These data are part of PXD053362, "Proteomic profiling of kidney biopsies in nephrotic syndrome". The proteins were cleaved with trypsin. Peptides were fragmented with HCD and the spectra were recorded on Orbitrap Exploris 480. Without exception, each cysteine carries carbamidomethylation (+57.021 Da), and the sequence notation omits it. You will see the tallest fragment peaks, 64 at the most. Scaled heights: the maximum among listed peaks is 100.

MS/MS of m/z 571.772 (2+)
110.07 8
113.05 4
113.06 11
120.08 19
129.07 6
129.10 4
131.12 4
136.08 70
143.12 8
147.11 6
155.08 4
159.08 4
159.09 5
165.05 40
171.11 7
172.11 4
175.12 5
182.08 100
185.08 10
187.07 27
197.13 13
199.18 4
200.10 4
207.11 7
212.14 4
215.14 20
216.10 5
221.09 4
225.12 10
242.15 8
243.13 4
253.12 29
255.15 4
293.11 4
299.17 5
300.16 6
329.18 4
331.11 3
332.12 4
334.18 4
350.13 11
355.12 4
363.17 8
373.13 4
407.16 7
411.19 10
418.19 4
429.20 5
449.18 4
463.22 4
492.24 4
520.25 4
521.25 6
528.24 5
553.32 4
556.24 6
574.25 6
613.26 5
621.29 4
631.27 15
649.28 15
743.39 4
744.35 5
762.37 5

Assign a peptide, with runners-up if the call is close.
ELGEYGLQAY
ID confidence: 0.99
Could also be: none

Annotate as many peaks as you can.
136.08 = imm Y, 143.12 = internal LG-28, 159.08 = internal GE-28, 171.11 = internal LG, 172.11 = internal QA-28, 182.08 = y1, 187.07 = internal GE, 200.10 = internal QA, 215.14 = a2, 221.09 = internal YG, 225.12 = b2-18, 242.15 = internal LQ, 243.13 = b2, 253.12 = y2, 299.17 = internal GLQ, 300.16 = b3, 350.13 = internal GEY, 363.17 = y3-18, 407.16 = internal GEYG, 411.19 = b4-18, 429.20 = b4, 463.22 = internal LGEY, 574.25 = b5-18, 621.29 = a6, 631.27 = b6-18, 649.28 = b6, 744.35 = b7-18, 762.37 = b7

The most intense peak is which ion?
m/z: 182.08 | Ion: y1 | Description: the last residue (Y), charge 1+

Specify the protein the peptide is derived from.
Aldehyde dehydrogenase, mitochondrial (ALDH2, P05091), residues 493 to 502.

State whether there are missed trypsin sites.
No missed cleavages.